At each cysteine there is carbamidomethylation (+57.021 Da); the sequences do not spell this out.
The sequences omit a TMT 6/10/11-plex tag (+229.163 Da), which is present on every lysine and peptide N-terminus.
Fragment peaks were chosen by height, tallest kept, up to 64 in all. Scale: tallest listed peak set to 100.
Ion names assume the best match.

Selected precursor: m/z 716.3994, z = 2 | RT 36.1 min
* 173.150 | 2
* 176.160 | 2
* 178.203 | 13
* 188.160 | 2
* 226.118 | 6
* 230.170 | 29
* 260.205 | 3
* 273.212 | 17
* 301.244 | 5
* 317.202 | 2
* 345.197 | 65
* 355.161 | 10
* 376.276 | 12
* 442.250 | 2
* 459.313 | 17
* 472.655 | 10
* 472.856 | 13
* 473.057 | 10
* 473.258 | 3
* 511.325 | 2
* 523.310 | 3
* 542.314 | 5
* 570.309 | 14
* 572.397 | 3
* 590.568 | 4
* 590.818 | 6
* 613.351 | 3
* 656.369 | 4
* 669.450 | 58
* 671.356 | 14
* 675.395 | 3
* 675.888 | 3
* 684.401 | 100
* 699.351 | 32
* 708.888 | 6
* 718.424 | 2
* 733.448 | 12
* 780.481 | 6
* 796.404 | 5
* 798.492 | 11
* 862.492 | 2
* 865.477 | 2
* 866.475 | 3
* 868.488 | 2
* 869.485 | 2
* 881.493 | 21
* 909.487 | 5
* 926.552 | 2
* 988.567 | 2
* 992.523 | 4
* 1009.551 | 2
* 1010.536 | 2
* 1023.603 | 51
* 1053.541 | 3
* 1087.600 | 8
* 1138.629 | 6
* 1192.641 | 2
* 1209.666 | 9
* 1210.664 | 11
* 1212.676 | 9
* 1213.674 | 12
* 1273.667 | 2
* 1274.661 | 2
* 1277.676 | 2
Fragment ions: 230.170 = intact tag; 317.202 = a1; 345.197 = b1; 355.161 = internal-PQE; 376.276 = y1; 442.250 = b2; 459.313 = y2-CH4SO; 523.310 = y2; 542.314 = a3; 570.309 = b3; 572.397 = y3-CH4SO; 669.450 = y4-CH4SO; 671.356 = a4; 684.401 = precursor-CH4SO²⁺; 699.351 = b4; 733.448 = y4; 796.404 = b5; 798.492 = y5-CH4SO; 862.492 = y5; 881.493 = a6; 909.487 = b6; 926.552 = y6-CH4SO; 992.523 = b7-CH4SO; 1023.603 = y7-CH4SO; 1087.600 = y7
Rank 1: DPQEPIM(ox)K (0.99)
Mods: oxidation on M7
Formula: C57[13C]8H108N12[15N]2O19S
Monoisotopic mass: 1430.7845 Da
Precursor mass error: -0.2 ppm
Bond coverage: 7 of 7
Taxon: Mus musculus
Precursor neutral mass: 1430.784 Da

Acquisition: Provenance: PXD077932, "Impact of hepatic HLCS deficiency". This one is from Mus musculus. Recorded for this sample: run type: fraction series; material: liver; genotype: Hlcs floxed; time: 24 h fasted; tmt mix: eGFP-injected control and iCre-injected Hlcs liver knockout; fraction: 18. Proteins were proteolysed with trypsin. Fragment spectra were generated by HCD and measured on Orbitrap Fusion Lumos.